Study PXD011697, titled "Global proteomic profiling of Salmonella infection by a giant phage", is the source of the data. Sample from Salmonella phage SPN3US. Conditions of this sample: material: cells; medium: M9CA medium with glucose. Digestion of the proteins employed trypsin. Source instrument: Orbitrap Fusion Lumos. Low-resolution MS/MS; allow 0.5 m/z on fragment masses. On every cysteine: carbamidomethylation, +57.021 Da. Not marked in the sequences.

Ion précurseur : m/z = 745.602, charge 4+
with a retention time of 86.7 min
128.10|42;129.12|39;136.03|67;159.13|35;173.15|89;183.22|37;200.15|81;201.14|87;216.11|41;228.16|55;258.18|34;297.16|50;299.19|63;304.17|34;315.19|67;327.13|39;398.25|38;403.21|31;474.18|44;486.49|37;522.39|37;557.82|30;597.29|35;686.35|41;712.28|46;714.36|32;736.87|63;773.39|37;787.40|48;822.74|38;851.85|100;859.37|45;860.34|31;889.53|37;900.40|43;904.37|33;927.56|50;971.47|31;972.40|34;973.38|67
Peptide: VTNLSEQYQEMKDDLAAALM(ox)DGHQQK
Confidence: 90%
Matched intensity: 31% | Backbone bonds with an ion: 8 of 25 | Observed mass: 2978.379 Da | Order not fixed by the main ion series: V1-T2, L4-Q7, Y8-A18, G22-H23, Q24-K26
Identified fragments: 136.03 immonium Y | 173.15 a2+ | 201.14 b2+ | 315.19 b3+ | 403.21 y3+ | 597.29 y5+ | 712.28 y6+ | 736.87 y19+++ | 859.37 y7+ | 860.34 y7+ iso1 | 972.40 y8+